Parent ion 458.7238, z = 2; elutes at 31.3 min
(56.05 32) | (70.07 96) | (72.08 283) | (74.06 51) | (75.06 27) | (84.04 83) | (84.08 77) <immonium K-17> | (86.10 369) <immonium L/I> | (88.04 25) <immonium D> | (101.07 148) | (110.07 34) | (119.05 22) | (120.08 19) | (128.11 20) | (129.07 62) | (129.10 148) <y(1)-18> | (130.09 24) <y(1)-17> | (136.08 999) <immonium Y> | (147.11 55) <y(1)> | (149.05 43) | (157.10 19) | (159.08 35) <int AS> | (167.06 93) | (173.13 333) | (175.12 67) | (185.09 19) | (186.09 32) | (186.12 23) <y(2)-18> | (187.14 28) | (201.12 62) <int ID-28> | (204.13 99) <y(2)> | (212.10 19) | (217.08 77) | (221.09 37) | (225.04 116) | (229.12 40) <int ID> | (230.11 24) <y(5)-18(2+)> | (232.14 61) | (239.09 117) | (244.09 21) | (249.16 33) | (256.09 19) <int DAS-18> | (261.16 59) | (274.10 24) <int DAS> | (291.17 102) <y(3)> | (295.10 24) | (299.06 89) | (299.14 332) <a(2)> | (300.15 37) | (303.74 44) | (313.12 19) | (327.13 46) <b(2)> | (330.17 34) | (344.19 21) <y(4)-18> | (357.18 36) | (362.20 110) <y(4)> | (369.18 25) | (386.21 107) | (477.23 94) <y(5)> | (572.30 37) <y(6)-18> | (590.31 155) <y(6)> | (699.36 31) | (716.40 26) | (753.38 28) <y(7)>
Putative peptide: YYIDASGK (high)
Elemental formula: C42H61N9O14
Calculated mass: 915.4338 Da
Error: -0.8 ppm
Matched intensity: 54%
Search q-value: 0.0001
From protein: Glucan-binding domain (YG repeat) (R53137_KAKDMLNK_00481, A0ABM9MR43)
Location: 114-121
Taxon: Fructobacillus tropaeoli
Measured neutral mass: 915.433 Da

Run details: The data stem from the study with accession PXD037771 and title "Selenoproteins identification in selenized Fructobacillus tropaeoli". Sampled organism(s): Fructobacillus tropaeoli. Recorded for this sample: strain: CRL 2034; material: cell-free extract; medium: MRSf; time: 24 h growth; extract: size-exclusion chromatography selenium peak fraction, trypsin digest. Proteins were proteolysed with trypsin. Note that the data were acquired on Q Exactive HF with HCD fragmentation.